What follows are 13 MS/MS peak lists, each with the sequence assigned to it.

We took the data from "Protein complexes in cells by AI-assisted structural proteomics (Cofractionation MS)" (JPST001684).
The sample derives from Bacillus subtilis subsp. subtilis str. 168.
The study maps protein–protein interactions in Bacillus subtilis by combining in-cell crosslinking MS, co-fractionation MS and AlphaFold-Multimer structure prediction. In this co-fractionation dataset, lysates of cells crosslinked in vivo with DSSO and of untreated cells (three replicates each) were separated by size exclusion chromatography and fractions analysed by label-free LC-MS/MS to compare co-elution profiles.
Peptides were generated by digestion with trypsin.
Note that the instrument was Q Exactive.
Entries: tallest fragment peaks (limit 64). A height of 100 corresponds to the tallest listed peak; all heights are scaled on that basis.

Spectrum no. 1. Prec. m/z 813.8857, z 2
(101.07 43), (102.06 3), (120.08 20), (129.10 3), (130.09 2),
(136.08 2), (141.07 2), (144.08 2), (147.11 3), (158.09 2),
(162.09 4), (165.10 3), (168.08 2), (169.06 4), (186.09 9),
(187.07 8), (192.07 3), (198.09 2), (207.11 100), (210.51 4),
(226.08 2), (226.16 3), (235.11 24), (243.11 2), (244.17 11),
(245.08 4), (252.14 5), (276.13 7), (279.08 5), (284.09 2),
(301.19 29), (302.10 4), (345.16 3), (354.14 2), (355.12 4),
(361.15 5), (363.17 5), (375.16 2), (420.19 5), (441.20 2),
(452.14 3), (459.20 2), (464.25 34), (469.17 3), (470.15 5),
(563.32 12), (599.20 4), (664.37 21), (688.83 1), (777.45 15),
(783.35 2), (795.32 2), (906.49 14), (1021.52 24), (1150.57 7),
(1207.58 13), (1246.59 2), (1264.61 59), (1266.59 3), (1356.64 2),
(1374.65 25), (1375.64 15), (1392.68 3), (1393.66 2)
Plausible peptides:
  SFQGGEDELTVYGPK | secure
Calculated monoisotopic mass: 1625.7573 Da
Protein match: Ribonuclease Z (rnz, P54548)
Position in protein: 80-94
Residues whose order the peaks leave open: S1-F2
What each peak is:
  147.11 y1
  244.17 y2
  301.19 y3
  464.25 y4
  563.32 y5
  664.37 y6
  777.45 y7
  906.49 y8
  1021.52 y9
  1150.57 y10
  1207.58 y11
  1264.61 y12
  235.11 b2
  363.17 b3
  420.19 b4
  129.10 y1-H2O
  130.09 y1-NH3
  226.16 y2-H2O
  1246.59 y12-H2O
  1374.65 y13-H2O
  1375.64 y13-NH3
  345.16 b3-H2O
  459.20 b5-H2O
  207.11 a2
  158.09 internal-QG-CO
  169.06 internal-GE-H2O
  186.09 internal-QG
  187.07 internal-GE
  243.11 internal-QGG
  245.08 internal-ED
  276.13 internal-FQ
  284.09 internal-GED-H2O
  302.10 internal-GED
  101.07 imm. Q
  102.06 imm. E
  120.08 imm. F
  136.08 imm. Y

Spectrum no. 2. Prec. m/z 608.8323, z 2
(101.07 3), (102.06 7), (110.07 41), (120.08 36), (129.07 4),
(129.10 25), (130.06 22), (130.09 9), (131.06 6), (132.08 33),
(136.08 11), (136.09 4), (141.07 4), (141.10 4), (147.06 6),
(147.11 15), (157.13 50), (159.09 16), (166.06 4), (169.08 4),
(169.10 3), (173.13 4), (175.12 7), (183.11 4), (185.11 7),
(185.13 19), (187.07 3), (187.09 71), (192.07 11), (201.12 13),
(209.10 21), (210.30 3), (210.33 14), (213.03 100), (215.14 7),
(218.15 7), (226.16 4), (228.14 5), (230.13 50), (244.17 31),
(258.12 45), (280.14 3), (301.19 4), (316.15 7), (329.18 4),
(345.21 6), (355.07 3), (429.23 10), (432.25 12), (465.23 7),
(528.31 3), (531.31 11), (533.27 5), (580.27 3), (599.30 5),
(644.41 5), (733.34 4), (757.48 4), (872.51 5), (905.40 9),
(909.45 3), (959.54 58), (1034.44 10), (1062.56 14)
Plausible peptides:
  AWSDLLVSTPK | secure
Calculated monoisotopic mass: 1215.6499 Da
Protein match: Putative cytochrome P450 YjiB (yjiB, O34374)
Position in protein: 160-170
Residues whose order the peaks leave open: A1-W2
What each peak is:
  147.11 y1
  244.17 y2
  345.21 y3
  432.25 y4
  531.31 y5
  644.41 y6
  757.48 y7
  872.51 y8
  959.54 y9
  258.12 b2
  129.10 y1-H2O
  130.09 y1-NH3
  226.16 y2-H2O
  230.13 a2
  429.23 internal-SDLL
  159.09 imm. W

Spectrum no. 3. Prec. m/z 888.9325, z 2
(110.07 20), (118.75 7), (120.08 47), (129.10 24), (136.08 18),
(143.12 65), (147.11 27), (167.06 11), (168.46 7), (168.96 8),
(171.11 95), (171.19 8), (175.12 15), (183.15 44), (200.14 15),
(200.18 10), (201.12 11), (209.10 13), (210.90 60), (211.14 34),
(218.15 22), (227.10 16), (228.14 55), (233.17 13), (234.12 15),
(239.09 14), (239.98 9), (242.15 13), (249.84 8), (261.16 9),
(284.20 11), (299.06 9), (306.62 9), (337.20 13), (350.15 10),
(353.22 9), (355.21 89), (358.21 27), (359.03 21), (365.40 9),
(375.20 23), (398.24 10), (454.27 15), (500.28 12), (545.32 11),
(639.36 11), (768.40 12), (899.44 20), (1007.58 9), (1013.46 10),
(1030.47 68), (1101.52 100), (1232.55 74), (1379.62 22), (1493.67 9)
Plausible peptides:
  AVLNFMAMMENAVHAK | secure
Calculated monoisotopic mass: 1775.8521 Da
Residues whose order the peaks leave open: A1-V2, N11-A12
What each peak is:
  147.11 y1
  218.15 y2
  355.21 y3
  454.27 y4
  639.36 y6
  768.40 y7
  899.44 y8
  1030.47 y9
  1101.52 y10
  1232.55 y11
  1379.62 y12
  1493.67 y13
  171.11 b2
  284.20 b3
  398.24 b4
  545.32 b5
  129.10 y1-H2O
  200.14 y2-H2O
  201.12 y2-NH3
  337.20 y3-H2O
  1013.46 y9-NH3
  143.12 a2
  209.10 internal-HA
  228.14 internal-LN
  375.20 internal-LNF
  110.07 imm. H
  120.08 imm. F

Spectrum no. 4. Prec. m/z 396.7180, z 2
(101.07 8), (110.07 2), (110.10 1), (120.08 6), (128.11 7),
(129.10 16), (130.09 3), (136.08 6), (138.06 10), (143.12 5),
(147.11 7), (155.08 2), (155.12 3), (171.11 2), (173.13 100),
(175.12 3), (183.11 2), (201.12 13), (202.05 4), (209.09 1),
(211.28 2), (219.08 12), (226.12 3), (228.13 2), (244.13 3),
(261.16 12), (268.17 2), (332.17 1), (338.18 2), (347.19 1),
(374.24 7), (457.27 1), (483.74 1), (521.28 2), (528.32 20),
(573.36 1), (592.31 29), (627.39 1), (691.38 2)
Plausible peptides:
  TVAM(+15.99)INK | secure
Calculated monoisotopic mass: 791.4211 Da
Protein match: Methionine--tRNA ligase (metG, P37465)
Position in protein: 374-380
Residues whose order the peaks leave open: none
What each peak is:
  147.11 y1
  261.16 y2
  374.24 y3
  521.28 y4
  592.31 y5
  691.38 y6
  201.12 b2
  129.10 y1-H2O
  130.09 y1-NH3
  244.13 y2-NH3
  457.27 y4-CH4SO
  528.32 y5-CH4SO
  627.39 y6-CH4SO
  183.11 b2-H2O
  173.13 a2
  143.12 internal-VA-CO
  171.11 internal-VA
  219.08 internal-AM(+15.99)
  228.13 internal-IN
  332.17 internal-AM(+15.99)I

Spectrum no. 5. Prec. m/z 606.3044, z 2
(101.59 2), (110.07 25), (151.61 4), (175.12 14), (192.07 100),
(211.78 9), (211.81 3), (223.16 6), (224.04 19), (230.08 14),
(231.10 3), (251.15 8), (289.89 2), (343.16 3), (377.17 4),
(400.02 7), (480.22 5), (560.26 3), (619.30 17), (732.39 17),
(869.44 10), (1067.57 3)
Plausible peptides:
  NDLHLLESDR | secure
Calculated monoisotopic mass: 1210.5942 Da
Protein match: Putative NAD(P)H nitroreductase YfkO (yfkO, O34475)
Position in protein: 128-137
Residues whose order the peaks leave open: N1-D2, L6-E7, S8-D9
What each peak is:
  175.12 y1
  377.17 y3
  619.30 y5
  732.39 y6
  869.44 y7
  230.08 b2
  343.16 b3
  480.22 b4
  110.07 imm. H

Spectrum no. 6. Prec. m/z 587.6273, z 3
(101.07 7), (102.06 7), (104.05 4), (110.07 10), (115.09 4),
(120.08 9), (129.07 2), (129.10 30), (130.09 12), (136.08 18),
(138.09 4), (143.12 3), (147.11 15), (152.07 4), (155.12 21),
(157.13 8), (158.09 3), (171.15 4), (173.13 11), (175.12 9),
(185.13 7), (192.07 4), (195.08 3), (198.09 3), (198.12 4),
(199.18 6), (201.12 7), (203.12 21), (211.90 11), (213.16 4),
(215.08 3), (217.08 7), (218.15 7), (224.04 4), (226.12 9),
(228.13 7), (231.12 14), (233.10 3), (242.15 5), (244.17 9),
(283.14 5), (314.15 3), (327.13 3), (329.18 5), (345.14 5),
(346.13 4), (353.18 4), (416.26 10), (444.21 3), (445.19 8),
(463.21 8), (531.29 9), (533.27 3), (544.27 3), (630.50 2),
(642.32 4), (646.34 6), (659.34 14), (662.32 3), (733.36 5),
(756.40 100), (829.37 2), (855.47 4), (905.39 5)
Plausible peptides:
  VMMTVQTDVPQDQIR | secure
Calculated monoisotopic mass: 1759.8597 Da
Protein match: Chorismate mutase AroH (aroH, P19080)
Position in protein: 91-105
Residues whose order the peaks leave open: V1-M2, M3-T4, V5-D8, Q13-I14
What each peak is:
  175.12 y1
  416.26 y3
  531.29 y4
  659.34 y5
  756.40 y6
  855.47 y7
  231.12 b2
  463.21 b4
  158.09 y1-NH3
  642.32 y5-NH3
  445.19 b4-H2O
  544.27 b5-H2O
  203.12 a2
  327.13 internal-QTD-H2O
  329.18 internal-TVQ
  345.14 internal-QTD
  444.21 internal-VQTD
  101.07 imm. Q
  104.05 imm. M

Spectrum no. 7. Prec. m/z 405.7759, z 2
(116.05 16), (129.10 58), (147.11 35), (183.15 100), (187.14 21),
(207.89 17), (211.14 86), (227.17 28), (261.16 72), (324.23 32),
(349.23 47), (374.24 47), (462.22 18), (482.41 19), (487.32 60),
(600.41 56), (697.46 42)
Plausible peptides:
  IPLILNK | secure
Calculated monoisotopic mass: 809.5375 Da
Protein match: Transcriptional regulator MtlR (mtlR, P96574)
Position in protein: 498-504
Residues whose order the peaks leave open: none
What each peak is:
  147.11 y1
  261.16 y2
  374.24 y3
  487.32 y4
  600.41 y5
  697.46 y6
  349.23 y6^2+
  211.14 b2
  324.23 b3
  129.10 y1-H2O
  183.15 a2
  227.17 internal-LI

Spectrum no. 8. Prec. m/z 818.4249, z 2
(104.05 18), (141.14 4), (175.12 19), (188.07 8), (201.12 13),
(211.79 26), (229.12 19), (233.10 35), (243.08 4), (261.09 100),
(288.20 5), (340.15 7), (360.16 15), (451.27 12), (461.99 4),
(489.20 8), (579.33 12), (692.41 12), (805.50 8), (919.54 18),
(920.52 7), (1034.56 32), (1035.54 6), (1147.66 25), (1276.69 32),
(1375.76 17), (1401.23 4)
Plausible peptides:
  MEVELDNLLQYLR | secure
Calculated monoisotopic mass: 1634.8338 Da
Protein match: Chromosome partition protein Smc (smc, P51834)
Position in protein: 934-946
Residues whose order the peaks leave open: M1-E2
What each peak is:
  175.12 y1
  288.20 y2
  451.27 y3
  579.33 y4
  692.41 y5
  805.50 y6
  919.54 y7
  1034.56 y8
  1276.69 y10
  1375.76 y11
  261.09 b2
  360.16 b3
  489.20 b4
  243.08 b2-H2O
  233.10 a2
  201.12 internal-EV-CO
  229.12 internal-EV
  104.05 imm. M

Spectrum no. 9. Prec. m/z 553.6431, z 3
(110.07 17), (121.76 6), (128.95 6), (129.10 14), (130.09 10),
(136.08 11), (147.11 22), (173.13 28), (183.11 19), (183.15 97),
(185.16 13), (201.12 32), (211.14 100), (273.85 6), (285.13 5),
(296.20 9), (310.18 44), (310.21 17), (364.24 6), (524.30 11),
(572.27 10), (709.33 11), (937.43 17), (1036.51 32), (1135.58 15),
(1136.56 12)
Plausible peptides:
  ISIPLVVDIHFDYK | secure
Calculated monoisotopic mass: 1657.9079 Da
Protein match: 4-hydroxy-3-methylbut-2-en-1-yl diphosphate synthase (flavodoxin) (ispG, P54482)
Position in protein: 79-92
Residues whose order the peaks leave open: I1-S2, I3-L5, D8-I9, F11-D12
What each peak is:
  147.11 y1
  310.18 y2
  572.27 y4
  709.33 y5
  937.43 y7
  1036.51 y8
  1135.58 y9
  201.12 b2
  129.10 y1-H2O
  130.09 y1-NH3
  183.11 b2-H2O
  296.20 b3-H2O
  173.13 a2
  183.15 internal-IP-CO
  211.14 internal-IP
  310.21 internal-PLV
  110.07 imm. H
  136.08 imm. Y

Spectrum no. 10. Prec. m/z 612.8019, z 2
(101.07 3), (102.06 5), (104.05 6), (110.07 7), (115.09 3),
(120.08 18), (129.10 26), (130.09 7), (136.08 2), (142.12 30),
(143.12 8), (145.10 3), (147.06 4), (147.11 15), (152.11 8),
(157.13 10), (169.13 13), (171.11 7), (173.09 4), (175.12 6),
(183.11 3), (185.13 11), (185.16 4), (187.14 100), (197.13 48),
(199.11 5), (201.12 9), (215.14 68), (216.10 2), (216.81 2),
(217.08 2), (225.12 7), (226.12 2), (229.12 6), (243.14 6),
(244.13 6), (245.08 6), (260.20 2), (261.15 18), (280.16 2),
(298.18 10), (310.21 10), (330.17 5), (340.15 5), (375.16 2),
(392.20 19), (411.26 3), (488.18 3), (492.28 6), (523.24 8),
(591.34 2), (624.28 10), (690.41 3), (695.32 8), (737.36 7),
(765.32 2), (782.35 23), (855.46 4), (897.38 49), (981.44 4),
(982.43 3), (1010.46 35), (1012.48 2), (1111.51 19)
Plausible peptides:
  ITIDSATMMNK | secure
Calculated monoisotopic mass: 1223.5890 Da
Protein match: 1-deoxy-D-xylulose 5-phosphate reductoisomerase (dxr, O31753)
Position in protein: 206-216
Residues whose order the peaks leave open: none
What each peak is:
  147.11 y1
  261.15 y2
  392.20 y3
  523.24 y4
  624.28 y5
  695.32 y6
  782.35 y7
  897.38 y8
  1010.46 y9
  1111.51 y10
  215.14 b2
  129.10 y1-H2O
  130.09 y1-NH3
  244.13 y2-NH3
  765.32 y7-NH3
  197.13 b2-H2O
  310.21 b3-H2O
  187.14 a2
  145.10 internal-AT-CO
  173.09 internal-AT
  201.12 internal-ID-CO
  229.12 internal-ID
  330.17 internal-TID
  104.05 imm. M

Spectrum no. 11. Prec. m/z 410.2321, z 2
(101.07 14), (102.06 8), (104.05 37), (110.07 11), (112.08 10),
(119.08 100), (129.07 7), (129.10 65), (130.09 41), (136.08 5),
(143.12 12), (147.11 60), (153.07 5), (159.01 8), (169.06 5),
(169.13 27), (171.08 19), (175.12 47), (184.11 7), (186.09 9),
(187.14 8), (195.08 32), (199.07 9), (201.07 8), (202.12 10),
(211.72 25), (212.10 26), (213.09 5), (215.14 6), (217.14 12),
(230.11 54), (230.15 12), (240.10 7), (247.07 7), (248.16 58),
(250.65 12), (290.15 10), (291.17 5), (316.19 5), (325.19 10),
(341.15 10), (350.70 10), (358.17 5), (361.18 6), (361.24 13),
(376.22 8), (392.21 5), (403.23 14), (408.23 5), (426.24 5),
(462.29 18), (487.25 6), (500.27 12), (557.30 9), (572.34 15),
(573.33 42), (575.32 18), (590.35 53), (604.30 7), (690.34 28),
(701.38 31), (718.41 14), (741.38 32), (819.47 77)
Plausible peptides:
  TQQTITK | secure
Calculated monoisotopic mass: 818.4498 Da
Protein match: Riboflavin synthase (ribE, P16440)
Position in protein: 201-207
Residues whose order the peaks leave open: none
What each peak is:
  147.11 y1
  248.16 y2
  361.24 y3
  462.29 y4
  590.35 y5
  718.41 y6
  230.11 b2
  358.17 b3
  129.10 y1-H2O
  130.09 y1-NH3
  230.15 y2-H2O
  572.34 y5-H2O
  573.33 y5-NH3
  701.38 y6-NH3
  350.70 y6-H2O^2+
  212.10 b2-H2O
  213.09 b2-NH3
  341.15 b3-NH3
  202.12 a2
  101.07 imm. Q

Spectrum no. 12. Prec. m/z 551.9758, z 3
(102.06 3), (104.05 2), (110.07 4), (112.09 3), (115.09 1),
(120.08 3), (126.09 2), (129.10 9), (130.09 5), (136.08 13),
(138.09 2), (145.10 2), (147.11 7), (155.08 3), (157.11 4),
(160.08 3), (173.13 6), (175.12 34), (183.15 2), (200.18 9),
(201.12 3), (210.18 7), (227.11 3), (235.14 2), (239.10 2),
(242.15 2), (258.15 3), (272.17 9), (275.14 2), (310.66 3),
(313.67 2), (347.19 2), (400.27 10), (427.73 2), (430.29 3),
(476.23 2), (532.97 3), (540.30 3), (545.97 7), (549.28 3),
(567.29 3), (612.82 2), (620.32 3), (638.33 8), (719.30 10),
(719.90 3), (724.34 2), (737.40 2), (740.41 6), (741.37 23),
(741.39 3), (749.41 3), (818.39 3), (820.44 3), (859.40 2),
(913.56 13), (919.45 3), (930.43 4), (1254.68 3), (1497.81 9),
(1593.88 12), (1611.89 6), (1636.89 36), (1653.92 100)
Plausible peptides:
  SRRPEDIIQEVRR | secure
Calculated monoisotopic mass: 1652.9070 Da
Protein match: tRNA-2-methylthio-N(6)-dimethylallyladenosine synthase (miaB, O31778)
Position in protein: 239-251
Residues whose order the peaks leave open: S1-R3, P4-E5, I8-E10, V11-R12
What each peak is:
  175.12 y1
  430.29 y3
  913.56 y7
  1254.68 y10
  313.67 b5^2+
  741.37 b6
  427.73 b7^2+
  612.82 b10^2+
  740.41 b12^2+
  157.11 y1-H2O
  227.11 b2-NH3
  724.34 b6-NH3
  545.97 parent-H2O^3+
  1653.92 parent
  102.06 imm. E
  112.09 imm. R-NH3

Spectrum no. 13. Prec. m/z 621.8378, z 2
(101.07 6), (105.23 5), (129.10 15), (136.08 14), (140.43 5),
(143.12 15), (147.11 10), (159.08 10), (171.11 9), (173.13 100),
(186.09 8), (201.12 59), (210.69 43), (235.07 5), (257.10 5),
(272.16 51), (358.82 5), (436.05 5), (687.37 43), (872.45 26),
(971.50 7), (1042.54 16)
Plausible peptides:
  TVAVGQPSDQLK | probable
Calculated monoisotopic mass: 1241.6616 Da
Protein match: Uncharacterized peptidase YqhT (yqhT, P54518)
Position in protein: 227-238
Residues whose order the peaks leave open: T1-V2, G5-Q6, P7-L11
What each peak is:
  147.11 y1
  687.37 y6
  872.45 y8
  201.12 b2
  272.16 b3
  129.10 y1-H2O
  173.13 a2
  143.12 internal-VA-CO
  171.11 internal-VA
  186.09 internal-GQ
  101.07 imm. Q